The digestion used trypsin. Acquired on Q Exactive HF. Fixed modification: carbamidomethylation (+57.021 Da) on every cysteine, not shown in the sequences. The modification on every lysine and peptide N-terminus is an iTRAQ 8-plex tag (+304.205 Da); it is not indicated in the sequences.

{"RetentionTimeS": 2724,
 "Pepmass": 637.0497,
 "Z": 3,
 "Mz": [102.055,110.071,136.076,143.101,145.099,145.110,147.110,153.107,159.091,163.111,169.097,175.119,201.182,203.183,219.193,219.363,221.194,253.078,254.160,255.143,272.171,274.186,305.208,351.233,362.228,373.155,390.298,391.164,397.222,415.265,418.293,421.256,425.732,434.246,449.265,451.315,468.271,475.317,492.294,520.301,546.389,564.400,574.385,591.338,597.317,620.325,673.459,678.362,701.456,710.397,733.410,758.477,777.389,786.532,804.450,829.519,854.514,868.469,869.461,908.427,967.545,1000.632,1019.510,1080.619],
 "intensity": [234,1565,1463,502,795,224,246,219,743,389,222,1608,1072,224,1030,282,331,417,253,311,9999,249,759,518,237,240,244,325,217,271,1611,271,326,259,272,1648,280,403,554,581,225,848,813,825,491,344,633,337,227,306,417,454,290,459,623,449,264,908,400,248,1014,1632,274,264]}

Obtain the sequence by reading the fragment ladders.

The neutral mass of the precursor (m/z 637.0497, 3+) is 1908.127 Da.

From the C-terminus, the y series, with water plus one proton (19.018) as its origin:
y1 451.315: +432.297 = K(+304.21)
y2 564.400: +113.085 = L/I
y3 701.456: +137.056 = H
y4 758.477: +57.021 = G
y5 829.519: +71.042 = A
Going from the last y ion to the whole peptide (MH+): 1079.62 = a stretch that the mass alone does not identify

b ladder from the N-terminus, baseline proton = 1.007:
b1 468.271: +467.264 = Y with the terminal +304.21
b2 597.317: +129.046 = E
b3 710.397: +113.080 = L/I
b5 868.469: +158.072 = perhaps A + S, or G + T (order unknown)
b6 967.545: +99.076 = V
b7 1080.619: +113.074 = L/I

These singly charged ions give only part of the sequence: YEL{158.072}VLAGHLK. Any L could be I.

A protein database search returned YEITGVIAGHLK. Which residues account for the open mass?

158.072 Da is TG, whose residues add up to 158.069.
Its calculated mass is 1908.129 Da, and the precursor gives 1908.127.

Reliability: secure
Peak annotations: 451.315 -> y1 | 110.071 -> H immonium | 136.076 -> Y immonium | 967.545 -> b6 | 868.469 -> b5 | 564.400 -> y2 | 351.233 -> y3++ | 597.317 -> b2 | 758.477 -> y4 | 829.519 -> y5 | 710.397 -> b3 | 468.271 -> b1 | 415.265 -> y5++ | 1080.619 -> b7 | 102.055 -> E immonium | 701.456 -> y3 | 546.389 -> y2-H2O
Probable co-eluting peptide: GSAAYDEDDWAFVR [z=3] - 175.119 -> y1 | 274.186 -> y2 | 421.256 -> y3 | 449.265 -> b2 | 492.294 -> y4 | 520.301 -> b3 | 591.338 -> b4 | 908.427 -> y7